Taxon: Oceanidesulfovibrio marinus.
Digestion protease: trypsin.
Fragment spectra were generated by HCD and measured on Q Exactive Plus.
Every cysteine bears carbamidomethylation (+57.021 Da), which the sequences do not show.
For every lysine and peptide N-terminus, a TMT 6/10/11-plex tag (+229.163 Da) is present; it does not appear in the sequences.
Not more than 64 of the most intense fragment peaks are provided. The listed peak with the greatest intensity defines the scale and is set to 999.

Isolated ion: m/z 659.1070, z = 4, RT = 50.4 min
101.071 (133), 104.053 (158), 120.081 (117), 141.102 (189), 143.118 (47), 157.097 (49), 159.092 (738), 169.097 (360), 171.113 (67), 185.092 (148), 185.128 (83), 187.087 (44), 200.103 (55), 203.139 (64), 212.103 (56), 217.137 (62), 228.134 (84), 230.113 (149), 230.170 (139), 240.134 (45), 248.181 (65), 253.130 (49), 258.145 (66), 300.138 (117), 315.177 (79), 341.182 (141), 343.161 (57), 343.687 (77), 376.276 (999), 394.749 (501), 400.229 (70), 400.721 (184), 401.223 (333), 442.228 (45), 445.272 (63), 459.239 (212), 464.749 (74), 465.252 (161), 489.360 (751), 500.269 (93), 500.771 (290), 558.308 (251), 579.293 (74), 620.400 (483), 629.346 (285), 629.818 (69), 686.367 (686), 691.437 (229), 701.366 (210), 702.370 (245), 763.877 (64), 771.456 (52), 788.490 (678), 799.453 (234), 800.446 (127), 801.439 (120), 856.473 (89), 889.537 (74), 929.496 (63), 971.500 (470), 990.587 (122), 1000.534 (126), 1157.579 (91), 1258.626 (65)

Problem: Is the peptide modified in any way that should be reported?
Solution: No, nothing to report.

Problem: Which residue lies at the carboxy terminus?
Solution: K, that is, lysine.

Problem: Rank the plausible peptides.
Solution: NDVAGLGDWTQTGVTTPAMLK
Conf.: almost certain, 99%

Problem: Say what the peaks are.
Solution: 101.071 -> imm Q | 104.053 -> imm M | 141.102 -> PA-CO internal | 143.118 -> VA-CO internal | 157.097 -> GV internal | 159.092 -> imm W | 169.097 -> PA internal | 171.113 -> VA internal | 212.103 -> TQ-H2O internal | 228.134 -> VAG internal | 230.113 -> TQ internal | 230.170 -> cleaved tag | 240.134 -> TGV-H2O internal | 258.145 -> TGV internal | 300.138 -> PAM internal | 343.161 -> DVAG internal | 376.276 -> y1 | 394.749 -> y5++ | 445.272 -> y6++ | 459.239 -> b2 | 489.360 -> y2 | 558.308 -> b3 | 620.400 -> y3 | 629.346 -> b4 | 686.367 -> b5 | 691.437 -> y4 | 771.456 -> y5-NH3 | 788.490 -> y5 | 799.453 -> b6 | 856.473 -> b7 | 889.537 -> y6 | 971.500 -> b8 | 990.587 -> y7 | 1157.579 -> b9 | 1258.626 -> b10

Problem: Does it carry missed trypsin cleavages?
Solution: None were missed.

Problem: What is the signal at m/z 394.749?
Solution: m/z 394.749 represents y5++, namely the last 5 residues (PAMLK), charge 2+.

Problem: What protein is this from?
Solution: Glycine/betaine ABC transporter substrate-binding protein (E8L03_12620, A0ABX6NI35), residues 159 to 179; it is shared, with other genes numbering 1.